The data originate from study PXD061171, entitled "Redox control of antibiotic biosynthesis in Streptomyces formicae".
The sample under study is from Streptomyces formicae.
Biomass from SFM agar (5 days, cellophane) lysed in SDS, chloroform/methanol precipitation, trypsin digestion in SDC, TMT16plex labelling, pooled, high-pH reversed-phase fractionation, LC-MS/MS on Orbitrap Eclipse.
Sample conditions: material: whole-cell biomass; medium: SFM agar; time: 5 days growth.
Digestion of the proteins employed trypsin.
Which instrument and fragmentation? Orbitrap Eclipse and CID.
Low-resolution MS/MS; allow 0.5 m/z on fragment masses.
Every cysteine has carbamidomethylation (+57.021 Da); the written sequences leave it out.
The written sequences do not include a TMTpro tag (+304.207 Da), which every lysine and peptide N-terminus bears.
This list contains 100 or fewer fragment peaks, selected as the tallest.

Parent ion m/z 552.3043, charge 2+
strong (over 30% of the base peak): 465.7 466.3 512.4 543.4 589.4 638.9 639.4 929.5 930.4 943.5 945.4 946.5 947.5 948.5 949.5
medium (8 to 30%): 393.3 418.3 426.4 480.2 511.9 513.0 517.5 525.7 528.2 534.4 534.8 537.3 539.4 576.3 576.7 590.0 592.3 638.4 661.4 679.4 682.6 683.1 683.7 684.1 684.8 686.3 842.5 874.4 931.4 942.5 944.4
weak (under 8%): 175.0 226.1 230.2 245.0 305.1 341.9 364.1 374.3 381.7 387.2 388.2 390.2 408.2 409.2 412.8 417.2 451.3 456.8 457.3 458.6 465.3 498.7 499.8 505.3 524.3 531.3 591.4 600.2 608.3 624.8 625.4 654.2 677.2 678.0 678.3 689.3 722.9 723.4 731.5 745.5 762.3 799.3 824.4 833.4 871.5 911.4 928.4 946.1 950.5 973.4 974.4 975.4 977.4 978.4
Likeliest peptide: LSSSYSR
Estimated probability: 98%
Modified residues: only the fixed ones; Calculated monoisotopic mass: 1102.5943 Da; Precursor error: -0.3 ppm; Matched intensity: 20%; Bond coverage: 6 of 6; Residues whose order the peaks leave open: none
Peaks accounted for: 512.4 (y4) | 686.3 (y6) | 418.3 (b1) | 505.3 (b2) | 592.3 (b3) | 679.4 (b4) | 842.5 (b5) | 929.5 (b6) | 408.2 (y3-NH3) | 661.4 (b4-H2O) | 824.4 (b5-H2O) | 911.4 (b6-H2O) | 390.2 (a1) | 543.4 (precursor-H2O++)